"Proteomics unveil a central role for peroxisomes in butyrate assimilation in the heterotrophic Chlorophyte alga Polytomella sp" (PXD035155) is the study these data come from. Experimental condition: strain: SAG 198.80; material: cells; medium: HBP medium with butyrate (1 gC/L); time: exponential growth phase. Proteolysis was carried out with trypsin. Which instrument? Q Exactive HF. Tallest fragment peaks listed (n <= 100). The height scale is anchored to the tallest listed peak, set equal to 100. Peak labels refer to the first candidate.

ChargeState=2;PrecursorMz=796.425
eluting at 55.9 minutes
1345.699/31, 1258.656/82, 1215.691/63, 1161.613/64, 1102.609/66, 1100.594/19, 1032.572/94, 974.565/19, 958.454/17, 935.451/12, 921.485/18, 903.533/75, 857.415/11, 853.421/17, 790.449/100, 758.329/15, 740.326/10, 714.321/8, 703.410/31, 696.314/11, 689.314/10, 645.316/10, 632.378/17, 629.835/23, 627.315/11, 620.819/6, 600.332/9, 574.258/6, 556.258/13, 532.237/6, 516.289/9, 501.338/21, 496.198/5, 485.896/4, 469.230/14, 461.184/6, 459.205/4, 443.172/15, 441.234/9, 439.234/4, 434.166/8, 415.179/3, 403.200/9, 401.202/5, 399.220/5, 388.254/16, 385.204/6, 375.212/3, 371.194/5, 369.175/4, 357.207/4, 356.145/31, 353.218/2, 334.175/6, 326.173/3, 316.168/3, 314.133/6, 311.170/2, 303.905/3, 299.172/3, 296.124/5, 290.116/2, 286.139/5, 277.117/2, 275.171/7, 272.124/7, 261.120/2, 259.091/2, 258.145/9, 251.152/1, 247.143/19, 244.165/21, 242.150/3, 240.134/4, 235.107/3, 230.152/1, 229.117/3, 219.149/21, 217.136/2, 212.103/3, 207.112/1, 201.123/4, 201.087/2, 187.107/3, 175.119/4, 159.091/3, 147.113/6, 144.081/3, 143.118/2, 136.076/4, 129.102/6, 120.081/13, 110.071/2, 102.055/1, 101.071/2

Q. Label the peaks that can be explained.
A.
- y1, 147.113
- y2, 275.171
- y3, 388.254
- y4, 501.338
- y5, 632.378
- y6, 703.410
- y7, 790.449
- y8, 903.533
- y9, 1032.572
- y10, 1161.613
- y11, 1258.656
- y11 2+, 629.835
- y12, 1345.699
- b2, 247.143
- b3, 334.175
- b6, 689.314
- y1-H2O, 129.102
- y2-NH3, 258.145
- b3-H2O, 316.168
- a2, 219.149
- internal IS, 201.123
- internal FS-CO, 207.112
- internal FS, 235.107
- internal LQ, 242.150
- internal EE, 259.091
- internal SAM, 290.116
- internal SPE-H2O, 296.124
- internal SPE, 314.133
- internal PEE, 356.145
- internal EISA, 401.202
- internal ISAM, 403.200
- internal SPEE, 443.172
- internal EEIS, 459.205
- internal PEEI, 469.230
- internal PEEIS, 556.258
- immonium Q, 101.071
- immonium E, 102.055
- immonium F, 120.081

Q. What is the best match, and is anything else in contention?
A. VFSPEEISAMILQK
Conf.: 99%

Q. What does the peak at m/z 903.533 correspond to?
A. m/z 903.533 is y8: the last 8 residues (ISAMILQK), charge 1+.